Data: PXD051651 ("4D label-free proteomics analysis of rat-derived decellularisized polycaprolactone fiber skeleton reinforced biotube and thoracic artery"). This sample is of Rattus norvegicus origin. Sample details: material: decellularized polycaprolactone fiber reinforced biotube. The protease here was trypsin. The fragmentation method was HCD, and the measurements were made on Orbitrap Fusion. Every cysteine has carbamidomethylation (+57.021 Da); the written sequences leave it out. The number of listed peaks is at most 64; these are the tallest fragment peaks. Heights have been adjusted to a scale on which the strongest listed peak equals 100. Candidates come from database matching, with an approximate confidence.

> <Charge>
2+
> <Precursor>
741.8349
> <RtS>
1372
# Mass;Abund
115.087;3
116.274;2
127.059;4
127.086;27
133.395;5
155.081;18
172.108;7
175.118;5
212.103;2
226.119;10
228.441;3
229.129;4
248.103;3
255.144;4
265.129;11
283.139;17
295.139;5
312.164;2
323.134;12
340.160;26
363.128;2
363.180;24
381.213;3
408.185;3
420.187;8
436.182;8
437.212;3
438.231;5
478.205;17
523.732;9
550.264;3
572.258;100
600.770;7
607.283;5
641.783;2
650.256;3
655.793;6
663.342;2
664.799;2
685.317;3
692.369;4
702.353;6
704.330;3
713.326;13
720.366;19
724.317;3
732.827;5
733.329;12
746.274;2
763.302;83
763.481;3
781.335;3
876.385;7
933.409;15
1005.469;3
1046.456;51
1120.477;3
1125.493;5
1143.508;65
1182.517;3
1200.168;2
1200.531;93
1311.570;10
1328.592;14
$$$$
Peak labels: 175.12 y1, 363.18 y3, 478.21 y4, 650.26 y6, 763.30 y7, 876.39 y8, 933.41 y9, 1046.46 y10, 523.73 y10++, 1143.51 y11, 572.26 y11++, 1200.53 y12, 600.77 y12++, 1328.59 y13, 664.80 y13++, 713.33 y14++, 155.08 b2, 283.14 b3, 340.16 b4, 437.21 b5, 550.26 b6, 607.28 b7, 720.37 b8, 1005.47 b11, 1120.48 b12, 746.27 y7-NH3, 1125.49 y11-H2O, 1182.52 y12-H2O, 1311.57 y13-NH3, 655.79 y13-H2O++, 265.13 b3-H2O, 323.13 b4-NH3, 420.19 b5-NH3, 702.35 b8-H2O, 127.09 a2, 255.14 a3, 312.16 a4, 692.37 a8, 732.83 precursor-H2O++, 733.33 precursor-NH3++, 226.12 internal PQ, 381.21 internal PP[Oxidation]GL
Leading candidate: GPQGPP[Oxidation]GLP[Oxidation]GDDGMR
Confidence: very likely, 90%
Close rivals: none
PTMs: oxidation on P6 and oxidation on P9
Molecular formula: C60H95N19O23S
Calculated monoisotopic mass: 1481.6569 Da
From protein: Collagen alpha-1(XI) chain (Col11a1, P20909)
Protein positions: 617-631